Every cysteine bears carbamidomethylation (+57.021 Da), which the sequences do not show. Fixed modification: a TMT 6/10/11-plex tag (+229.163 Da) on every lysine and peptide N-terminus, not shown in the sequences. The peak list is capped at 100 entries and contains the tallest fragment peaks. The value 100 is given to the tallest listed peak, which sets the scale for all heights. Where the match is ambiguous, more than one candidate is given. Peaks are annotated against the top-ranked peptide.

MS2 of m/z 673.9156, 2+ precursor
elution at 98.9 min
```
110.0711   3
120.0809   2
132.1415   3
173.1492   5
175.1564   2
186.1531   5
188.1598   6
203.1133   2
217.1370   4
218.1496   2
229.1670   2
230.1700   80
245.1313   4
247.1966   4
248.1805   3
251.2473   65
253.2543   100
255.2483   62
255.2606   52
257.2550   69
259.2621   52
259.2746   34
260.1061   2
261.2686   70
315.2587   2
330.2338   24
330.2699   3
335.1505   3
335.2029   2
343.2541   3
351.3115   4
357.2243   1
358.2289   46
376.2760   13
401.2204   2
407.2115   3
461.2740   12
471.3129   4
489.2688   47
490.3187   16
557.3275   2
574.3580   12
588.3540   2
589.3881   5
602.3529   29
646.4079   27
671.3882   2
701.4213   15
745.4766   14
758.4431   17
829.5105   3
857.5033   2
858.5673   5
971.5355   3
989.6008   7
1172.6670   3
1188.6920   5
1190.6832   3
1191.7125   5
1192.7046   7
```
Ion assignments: 376.2760 [y1], 490.3187 [y2], 589.3881 [y3], 646.4079 [y4], 745.4766 [y5], 858.5673 [y6], 989.6008 [y7], 358.2289 [b1], 489.2688 [b2], 602.3529 [b3], 701.4213 [b4], 758.4431 [b5], 857.5033 [b6], 330.2338 [a1], 461.2740 [a2], 574.3580 [a3], 829.5105 [a6], 401.2204 [internal MIVG], 230.1700 [tag ion]
First choice: QMIVGVNK
How sure: 99%
Also possible: none in contention
Modifications: only the fixed ones | Calculated mass: 1345.8157 Da | Precursor error: +0.7 ppm | Neutral mass: 1345.817 Da

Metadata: The sample was taken from Mytilus galloprovincialis. Sample conditions: material: oocytes; multiplexed conditions: seawater control, DMSO 1.5 M, ethylene glycol 1.5 M, each cryoprotectant with flash freezing or monitored slow freezing; fraction: 6. Proteolytic enzyme: trypsin. Run on LTQ Orbitrap Elite.